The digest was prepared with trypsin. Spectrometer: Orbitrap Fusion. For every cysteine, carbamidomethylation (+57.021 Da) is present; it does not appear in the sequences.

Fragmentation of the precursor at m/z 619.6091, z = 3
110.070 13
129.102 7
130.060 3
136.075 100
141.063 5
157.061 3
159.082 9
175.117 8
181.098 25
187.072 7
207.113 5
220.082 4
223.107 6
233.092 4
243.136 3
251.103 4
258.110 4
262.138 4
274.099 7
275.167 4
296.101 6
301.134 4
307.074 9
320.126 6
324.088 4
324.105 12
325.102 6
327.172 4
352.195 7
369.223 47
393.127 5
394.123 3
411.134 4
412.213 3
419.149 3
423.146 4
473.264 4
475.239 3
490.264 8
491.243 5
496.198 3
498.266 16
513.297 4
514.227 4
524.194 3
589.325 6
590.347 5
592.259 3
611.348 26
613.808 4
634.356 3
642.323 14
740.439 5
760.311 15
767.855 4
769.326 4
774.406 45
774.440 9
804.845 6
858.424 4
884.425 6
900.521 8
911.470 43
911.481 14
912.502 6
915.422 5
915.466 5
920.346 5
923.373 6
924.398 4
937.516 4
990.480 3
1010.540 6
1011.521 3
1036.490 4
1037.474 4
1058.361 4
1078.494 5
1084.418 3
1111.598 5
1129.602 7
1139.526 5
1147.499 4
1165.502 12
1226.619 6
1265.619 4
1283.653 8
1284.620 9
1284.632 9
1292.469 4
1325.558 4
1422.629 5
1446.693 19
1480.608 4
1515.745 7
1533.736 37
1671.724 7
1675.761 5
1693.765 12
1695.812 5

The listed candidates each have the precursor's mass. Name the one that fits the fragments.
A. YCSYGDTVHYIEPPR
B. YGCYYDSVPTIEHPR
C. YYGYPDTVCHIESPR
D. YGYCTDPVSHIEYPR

A, peptide YCSYGDTVHYIEPPR.

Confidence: 99%
Marked peaks:
- 110.070: Imm-H
- 136.075: Imm-Y
- 175.117: y1
- 223.107: SY-CO internal
- 233.092: SY-H2O internal
- 243.136: IE internal
- 251.103: SY internal
- 296.101: a2
- 324.105: b2
- 352.195: y3-NH3
- 369.223: y3
- 393.127: b3-H2O
- 411.134: b3
- 498.266: y4
- 611.348: y5
- 613.808: y10++
- 642.323: y11++
- 774.406: y6
- 911.470: y7
- 1010.540: y8
- 1111.598: y9
- 1226.619: y10
- 1265.619: y11-H2O
- 1283.653: y11
- 1446.693: y12
- 1515.745: y13-H2O
- 1533.736: y13
- 1675.761: y14-H2O
- 1693.765: y14